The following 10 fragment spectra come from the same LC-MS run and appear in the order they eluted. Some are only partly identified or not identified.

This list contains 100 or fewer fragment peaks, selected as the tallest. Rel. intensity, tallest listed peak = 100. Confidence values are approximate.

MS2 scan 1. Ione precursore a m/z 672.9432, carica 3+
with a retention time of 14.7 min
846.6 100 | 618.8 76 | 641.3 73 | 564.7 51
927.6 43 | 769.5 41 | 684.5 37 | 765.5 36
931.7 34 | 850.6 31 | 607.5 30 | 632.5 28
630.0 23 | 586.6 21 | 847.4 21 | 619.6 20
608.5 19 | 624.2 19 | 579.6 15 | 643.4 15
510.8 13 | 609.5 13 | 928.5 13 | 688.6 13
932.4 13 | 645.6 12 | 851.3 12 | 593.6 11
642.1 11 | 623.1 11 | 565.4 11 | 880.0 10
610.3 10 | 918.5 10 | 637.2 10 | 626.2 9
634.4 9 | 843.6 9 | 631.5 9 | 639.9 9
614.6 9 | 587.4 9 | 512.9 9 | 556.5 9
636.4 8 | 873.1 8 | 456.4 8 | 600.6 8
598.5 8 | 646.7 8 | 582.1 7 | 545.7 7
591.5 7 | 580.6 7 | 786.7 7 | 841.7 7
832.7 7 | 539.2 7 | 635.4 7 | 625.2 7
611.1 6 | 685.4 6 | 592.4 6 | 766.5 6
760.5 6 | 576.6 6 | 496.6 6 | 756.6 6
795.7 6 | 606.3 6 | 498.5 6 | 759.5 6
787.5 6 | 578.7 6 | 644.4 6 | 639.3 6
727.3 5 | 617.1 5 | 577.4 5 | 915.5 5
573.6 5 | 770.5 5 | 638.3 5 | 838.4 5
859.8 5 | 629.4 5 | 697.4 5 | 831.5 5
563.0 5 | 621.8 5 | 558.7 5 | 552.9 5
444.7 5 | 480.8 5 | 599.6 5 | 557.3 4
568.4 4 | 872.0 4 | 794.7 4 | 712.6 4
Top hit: unknown

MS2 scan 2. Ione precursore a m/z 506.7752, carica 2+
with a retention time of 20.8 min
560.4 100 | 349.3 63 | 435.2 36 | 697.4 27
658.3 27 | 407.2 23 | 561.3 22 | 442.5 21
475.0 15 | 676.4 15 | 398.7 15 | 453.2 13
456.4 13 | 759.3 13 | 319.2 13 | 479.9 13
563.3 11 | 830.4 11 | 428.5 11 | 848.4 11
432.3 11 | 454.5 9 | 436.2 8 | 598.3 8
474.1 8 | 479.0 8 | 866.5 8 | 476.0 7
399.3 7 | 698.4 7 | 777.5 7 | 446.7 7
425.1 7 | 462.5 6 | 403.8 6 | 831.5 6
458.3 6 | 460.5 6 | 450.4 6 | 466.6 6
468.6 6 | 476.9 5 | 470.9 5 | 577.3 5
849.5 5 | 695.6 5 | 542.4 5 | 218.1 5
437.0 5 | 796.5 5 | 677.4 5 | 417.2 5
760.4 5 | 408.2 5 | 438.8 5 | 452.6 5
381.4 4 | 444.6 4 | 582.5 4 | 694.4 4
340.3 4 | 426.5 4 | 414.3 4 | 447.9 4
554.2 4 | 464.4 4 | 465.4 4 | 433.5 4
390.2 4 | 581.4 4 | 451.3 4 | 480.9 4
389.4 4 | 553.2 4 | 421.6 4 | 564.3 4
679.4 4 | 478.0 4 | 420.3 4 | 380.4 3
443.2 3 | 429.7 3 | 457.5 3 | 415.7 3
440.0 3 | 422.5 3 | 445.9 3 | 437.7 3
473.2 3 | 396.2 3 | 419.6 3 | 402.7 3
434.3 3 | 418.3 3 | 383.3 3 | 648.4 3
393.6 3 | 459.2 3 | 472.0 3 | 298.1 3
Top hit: ESVHGAITAK (99%)
Peak assignments:
- y2, 218.1
- y3, 319.2
- y4, 432.3
- y6, 560.4
- y7, 697.4
- y7^2+, 349.3
- y8, 796.5
- y9^2+, 442.5
- b4, 453.2
- b6, 581.4
- b7, 694.4
- y4-H2O, 414.3
- y7-H2O, 679.4
- b3-H2O, 298.1
- b4-H2O, 435.2
- b6-H2O, 563.3
- b7-H2O, 676.4
- b8-H2O, 777.5
- b9-H2O, 848.4
- y8^2+ or b8^2+, 398.7
- y4 13C, 433.5
- b4-H2O 13C, 436.2
- y6 13C, 561.3
- b6-H2O 13C, 564.3
- b7-H2O 13C, 677.4
- y7 13C, 698.4
- b9-H2O 13C, 849.5

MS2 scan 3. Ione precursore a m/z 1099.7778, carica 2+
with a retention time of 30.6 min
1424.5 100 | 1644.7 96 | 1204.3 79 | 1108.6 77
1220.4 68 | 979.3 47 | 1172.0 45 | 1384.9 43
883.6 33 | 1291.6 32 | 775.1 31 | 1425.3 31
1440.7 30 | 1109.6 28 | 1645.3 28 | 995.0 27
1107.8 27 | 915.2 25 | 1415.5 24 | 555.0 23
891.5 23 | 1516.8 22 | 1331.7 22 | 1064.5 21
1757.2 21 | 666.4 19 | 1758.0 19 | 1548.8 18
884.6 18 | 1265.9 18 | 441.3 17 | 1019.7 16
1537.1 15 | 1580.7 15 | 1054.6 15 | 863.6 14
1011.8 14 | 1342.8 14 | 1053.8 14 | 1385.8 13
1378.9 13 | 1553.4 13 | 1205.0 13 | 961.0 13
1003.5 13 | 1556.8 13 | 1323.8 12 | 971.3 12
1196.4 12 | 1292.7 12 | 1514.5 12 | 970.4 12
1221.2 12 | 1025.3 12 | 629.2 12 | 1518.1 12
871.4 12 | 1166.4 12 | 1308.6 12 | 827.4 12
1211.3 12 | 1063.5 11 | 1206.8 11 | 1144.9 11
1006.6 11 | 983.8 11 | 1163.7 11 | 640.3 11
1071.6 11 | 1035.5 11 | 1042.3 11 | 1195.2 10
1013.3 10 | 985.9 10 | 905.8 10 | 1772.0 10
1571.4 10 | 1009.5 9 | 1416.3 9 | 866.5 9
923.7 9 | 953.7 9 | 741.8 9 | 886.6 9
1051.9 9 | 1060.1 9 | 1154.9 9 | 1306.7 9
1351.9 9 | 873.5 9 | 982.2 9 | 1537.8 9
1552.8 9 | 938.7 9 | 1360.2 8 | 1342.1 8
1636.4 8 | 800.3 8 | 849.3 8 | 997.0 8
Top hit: none found

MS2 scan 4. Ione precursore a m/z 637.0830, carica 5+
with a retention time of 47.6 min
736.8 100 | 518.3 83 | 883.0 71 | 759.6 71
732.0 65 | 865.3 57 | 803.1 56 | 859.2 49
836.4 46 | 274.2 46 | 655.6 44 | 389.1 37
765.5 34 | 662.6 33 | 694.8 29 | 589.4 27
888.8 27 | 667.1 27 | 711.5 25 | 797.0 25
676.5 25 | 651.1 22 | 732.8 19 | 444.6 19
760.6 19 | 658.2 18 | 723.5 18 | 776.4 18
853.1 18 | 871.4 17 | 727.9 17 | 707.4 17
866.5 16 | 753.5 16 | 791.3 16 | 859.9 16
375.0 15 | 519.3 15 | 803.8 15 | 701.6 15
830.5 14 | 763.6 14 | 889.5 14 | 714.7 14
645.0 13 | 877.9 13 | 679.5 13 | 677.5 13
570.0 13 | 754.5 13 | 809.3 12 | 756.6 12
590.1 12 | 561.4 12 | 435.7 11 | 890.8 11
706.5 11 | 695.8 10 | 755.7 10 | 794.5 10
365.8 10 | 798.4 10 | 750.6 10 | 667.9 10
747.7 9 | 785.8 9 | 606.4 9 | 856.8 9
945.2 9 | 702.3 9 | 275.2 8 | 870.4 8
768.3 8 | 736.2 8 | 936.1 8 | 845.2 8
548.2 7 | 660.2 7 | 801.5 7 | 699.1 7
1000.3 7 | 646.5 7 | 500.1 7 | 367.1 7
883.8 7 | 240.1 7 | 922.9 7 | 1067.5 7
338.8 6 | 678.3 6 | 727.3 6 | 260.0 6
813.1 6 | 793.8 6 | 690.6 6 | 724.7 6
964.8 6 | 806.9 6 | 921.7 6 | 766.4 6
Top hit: no peptide assigned

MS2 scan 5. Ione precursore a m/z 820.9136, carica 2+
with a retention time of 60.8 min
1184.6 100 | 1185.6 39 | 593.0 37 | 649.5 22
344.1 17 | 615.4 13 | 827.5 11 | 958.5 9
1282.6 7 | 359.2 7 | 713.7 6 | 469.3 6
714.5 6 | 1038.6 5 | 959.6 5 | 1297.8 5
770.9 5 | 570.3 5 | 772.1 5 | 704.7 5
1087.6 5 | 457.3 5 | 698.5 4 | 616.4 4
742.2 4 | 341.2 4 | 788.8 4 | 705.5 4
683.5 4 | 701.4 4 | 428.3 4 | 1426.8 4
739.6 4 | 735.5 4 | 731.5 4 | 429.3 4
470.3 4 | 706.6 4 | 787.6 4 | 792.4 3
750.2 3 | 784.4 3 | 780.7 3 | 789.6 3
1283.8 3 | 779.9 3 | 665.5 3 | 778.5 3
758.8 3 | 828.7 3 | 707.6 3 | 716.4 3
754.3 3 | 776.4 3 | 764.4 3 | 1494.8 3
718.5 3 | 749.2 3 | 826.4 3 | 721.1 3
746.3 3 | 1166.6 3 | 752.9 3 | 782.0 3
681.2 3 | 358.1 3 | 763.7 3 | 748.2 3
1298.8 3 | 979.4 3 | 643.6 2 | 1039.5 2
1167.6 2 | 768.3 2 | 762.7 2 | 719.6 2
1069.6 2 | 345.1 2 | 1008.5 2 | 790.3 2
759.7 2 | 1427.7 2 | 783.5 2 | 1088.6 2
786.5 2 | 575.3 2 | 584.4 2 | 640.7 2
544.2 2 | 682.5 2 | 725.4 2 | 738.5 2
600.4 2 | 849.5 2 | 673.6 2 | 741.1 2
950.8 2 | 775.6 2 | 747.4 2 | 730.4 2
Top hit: TLEIPEMPDKQPDK (99%)
Peak assignments:
- y3, 359.2
- y5, 615.4
- y6, 730.4
- y7, 827.5
- y8, 958.5
- y9, 1087.6
- y10, 1184.6
- y10^2+, 593.0
- y11, 1297.8
- y11^2+, 649.5
- y12, 1426.8
- b3, 344.1
- b4, 457.3
- b6, 683.5
- b11, 1282.6
- b13, 1494.8
- y3-H2O, 341.2
- y4-H2O, 469.3
- y9-H2O, 1069.6
- y10-H2O, 1166.6
- b6-H2O, 665.5
- b9-H2O, 1008.5
- a7, 786.5
- y5 13C, 616.4
- y7 13C, 828.7
- y8 13C, 959.6
- y9 13C, 1088.6
- y10 13C, 1185.6
- b11 13C, 1283.8
- y11 13C, 1298.8
- y12 13C, 1427.7

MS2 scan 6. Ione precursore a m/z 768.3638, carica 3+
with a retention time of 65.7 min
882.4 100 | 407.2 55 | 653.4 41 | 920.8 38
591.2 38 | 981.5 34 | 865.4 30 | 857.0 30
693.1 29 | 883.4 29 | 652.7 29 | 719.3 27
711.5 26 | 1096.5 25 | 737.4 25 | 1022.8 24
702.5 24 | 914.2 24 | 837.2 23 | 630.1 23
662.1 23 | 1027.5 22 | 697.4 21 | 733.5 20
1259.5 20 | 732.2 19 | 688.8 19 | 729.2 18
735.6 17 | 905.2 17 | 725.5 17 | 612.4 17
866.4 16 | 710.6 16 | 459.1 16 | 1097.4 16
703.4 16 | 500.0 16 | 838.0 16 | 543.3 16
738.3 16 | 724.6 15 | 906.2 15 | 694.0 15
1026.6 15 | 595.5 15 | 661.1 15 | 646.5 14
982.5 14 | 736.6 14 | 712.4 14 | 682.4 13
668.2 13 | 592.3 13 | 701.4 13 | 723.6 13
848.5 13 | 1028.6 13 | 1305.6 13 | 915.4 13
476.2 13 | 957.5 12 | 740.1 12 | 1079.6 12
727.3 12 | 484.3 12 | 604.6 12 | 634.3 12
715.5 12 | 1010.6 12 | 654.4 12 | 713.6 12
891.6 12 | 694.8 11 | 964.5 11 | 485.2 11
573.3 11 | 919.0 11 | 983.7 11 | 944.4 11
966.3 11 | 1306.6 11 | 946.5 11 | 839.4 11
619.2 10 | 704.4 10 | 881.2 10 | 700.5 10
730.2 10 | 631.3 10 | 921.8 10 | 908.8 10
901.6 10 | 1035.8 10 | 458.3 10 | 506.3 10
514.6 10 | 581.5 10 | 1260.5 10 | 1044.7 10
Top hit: QMNQKPFGIYDVQYDQNSK (99%)
Peak assignments:
- y4, 476.2
- y5, 591.2
- y7, 882.4
- y8, 981.5
- y9, 1096.5
- y10, 1259.5
- y12^2+, 715.5
- y15^2+, 901.6
- b6, 727.3
- b10^2+, 604.6
- b11^2+, 662.1
- b12^2+, 711.5
- b14^2+, 857.0
- y4-H2O, 458.3
- y5-H2O, 573.3
- y7-NH3, 865.4
- y5 13C, 592.3
- y7-NH3 13C, 866.4
- y7 13C, 883.4
- y8 13C, 982.5
- y9 13C, 1097.4
- y10 13C, 1260.5

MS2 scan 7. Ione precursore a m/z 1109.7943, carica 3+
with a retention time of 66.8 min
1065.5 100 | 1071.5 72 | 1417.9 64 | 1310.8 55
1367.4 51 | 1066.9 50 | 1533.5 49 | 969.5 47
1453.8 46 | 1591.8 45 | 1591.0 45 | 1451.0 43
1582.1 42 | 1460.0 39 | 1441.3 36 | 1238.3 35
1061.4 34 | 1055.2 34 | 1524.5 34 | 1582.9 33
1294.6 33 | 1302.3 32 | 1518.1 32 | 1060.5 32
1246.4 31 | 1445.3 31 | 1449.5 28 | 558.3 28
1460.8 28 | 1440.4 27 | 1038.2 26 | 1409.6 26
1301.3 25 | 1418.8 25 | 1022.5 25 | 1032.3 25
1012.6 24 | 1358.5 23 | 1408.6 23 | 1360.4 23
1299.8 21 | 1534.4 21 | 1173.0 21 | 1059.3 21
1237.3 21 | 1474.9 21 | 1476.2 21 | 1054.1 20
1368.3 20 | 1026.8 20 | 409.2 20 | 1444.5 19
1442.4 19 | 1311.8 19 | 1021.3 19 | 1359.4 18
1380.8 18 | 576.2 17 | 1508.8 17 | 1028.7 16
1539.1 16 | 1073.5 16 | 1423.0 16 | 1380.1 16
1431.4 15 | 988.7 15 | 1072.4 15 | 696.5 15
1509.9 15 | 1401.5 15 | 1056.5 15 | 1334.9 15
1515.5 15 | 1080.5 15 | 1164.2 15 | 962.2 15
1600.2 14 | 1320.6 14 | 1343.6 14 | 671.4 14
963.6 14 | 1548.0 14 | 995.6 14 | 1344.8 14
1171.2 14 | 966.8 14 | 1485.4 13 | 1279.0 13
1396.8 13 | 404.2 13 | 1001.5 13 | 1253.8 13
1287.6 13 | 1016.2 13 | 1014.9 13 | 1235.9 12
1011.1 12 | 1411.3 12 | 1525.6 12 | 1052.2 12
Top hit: no reliable match

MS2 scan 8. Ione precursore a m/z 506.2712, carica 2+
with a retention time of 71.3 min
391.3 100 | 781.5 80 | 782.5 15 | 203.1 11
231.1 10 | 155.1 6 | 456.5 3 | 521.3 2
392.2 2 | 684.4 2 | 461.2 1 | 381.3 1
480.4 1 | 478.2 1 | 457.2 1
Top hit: VMPYLFNK (95%)
Peak assignments:
- y4, 521.3
- y6, 781.5
- y6^2+, 391.3
- y7^2+, 456.5
- b2, 231.1
- a2, 203.1
- y6 13C, 782.5

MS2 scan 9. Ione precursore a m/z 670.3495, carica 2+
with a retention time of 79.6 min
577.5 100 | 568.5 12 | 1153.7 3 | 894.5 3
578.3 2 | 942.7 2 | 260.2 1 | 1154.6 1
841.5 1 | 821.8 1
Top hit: SVPNTTFFADIK (90%)
Peak assignments:
- y2, 260.2
- y7, 841.5
- y10, 1153.7
- y10^2+, 577.5
- b8, 894.5
- y10-H2O^2+, 568.5
- y10 13C, 1154.6

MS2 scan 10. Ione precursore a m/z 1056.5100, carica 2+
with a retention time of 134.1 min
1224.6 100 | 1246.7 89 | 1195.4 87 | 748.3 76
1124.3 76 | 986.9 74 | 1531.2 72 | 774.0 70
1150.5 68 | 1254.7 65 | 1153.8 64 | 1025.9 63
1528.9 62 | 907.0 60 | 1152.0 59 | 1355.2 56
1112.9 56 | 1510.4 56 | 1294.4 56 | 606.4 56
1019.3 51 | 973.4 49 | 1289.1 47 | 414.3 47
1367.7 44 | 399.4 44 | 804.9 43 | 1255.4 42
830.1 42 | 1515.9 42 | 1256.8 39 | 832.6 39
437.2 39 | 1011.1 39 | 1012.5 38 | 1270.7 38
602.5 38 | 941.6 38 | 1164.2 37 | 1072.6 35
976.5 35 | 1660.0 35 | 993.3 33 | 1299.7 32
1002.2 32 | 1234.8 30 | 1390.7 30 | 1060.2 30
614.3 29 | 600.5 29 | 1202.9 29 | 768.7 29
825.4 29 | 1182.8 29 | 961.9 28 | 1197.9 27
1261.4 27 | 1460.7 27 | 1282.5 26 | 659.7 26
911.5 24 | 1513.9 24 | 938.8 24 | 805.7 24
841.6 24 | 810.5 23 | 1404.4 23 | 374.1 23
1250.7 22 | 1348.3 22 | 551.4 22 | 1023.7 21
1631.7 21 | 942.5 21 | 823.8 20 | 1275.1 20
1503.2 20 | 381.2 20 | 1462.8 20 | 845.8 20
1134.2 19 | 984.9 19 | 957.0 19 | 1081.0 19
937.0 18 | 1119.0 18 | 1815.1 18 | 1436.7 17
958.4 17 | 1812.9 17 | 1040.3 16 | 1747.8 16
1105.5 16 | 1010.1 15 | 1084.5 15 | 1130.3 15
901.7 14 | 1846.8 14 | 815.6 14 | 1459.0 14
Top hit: unassigned

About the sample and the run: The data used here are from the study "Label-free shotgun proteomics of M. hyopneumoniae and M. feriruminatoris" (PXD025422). Organisms in this study: Mesomycoplasma hyopneumoniae 232 and Mycoplasma feriruminatoris. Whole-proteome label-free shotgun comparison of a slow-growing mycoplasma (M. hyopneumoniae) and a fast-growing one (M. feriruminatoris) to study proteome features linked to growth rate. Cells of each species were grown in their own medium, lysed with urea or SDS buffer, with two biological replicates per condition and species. Conditions of this sample: strain: 232; material: cells; medium: Hayflick medium without glucose with 0.5% sodium pyruvate; time: 48 h growth. Protein cleavage by trypsin. Fragmentation: CID; instrument: LTQ Orbitrap Velos. Fragment masses are of low resolution, good to about 0.5 m/z.